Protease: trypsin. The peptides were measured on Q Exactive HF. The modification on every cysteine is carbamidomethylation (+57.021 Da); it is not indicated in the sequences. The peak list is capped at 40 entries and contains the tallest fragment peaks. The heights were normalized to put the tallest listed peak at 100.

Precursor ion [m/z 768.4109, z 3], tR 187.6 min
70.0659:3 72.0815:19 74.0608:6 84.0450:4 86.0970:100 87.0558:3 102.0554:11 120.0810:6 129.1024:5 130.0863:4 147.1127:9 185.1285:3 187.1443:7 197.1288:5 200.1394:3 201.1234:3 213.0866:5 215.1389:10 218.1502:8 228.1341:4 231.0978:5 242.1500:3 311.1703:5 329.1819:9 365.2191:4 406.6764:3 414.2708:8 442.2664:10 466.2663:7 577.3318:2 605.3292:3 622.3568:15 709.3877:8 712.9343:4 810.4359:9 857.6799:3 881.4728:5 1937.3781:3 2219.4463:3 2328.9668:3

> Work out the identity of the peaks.
mz,ion
147.1127,y1 +K
74.0608,y1^2+
218.1502,y2 +A
365.2191,y3 +F
466.2663,y4 +T
622.3568,y6 +GV
709.3877,y7 +S
810.4359,y8 +T
881.4728,y9 +A
215.1389,b2 +LT
329.1819,b3 +N
442.2664,b4 +I
605.3292,b5 +Y
129.1024,y1-H2O
130.0863,y1-NH3
200.1394,y2-H2O
201.1234,y2-NH3
197.1288,b2-H2O
311.1703,b3-H2O
187.1443,a2
414.2708,a4
577.3318,a5
185.1285,int. IA
213.0866,int. TE-H2O
228.1341,int. NI
231.0978,int. TE
72.0815,imm. V
84.0450,imm. E-H2O
86.0970,imm. L/I
87.0558,imm. N
102.0554,imm. E
120.0810,imm. F

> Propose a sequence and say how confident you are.
1) LTNIYFDVLTEIATSGVTFAK	99%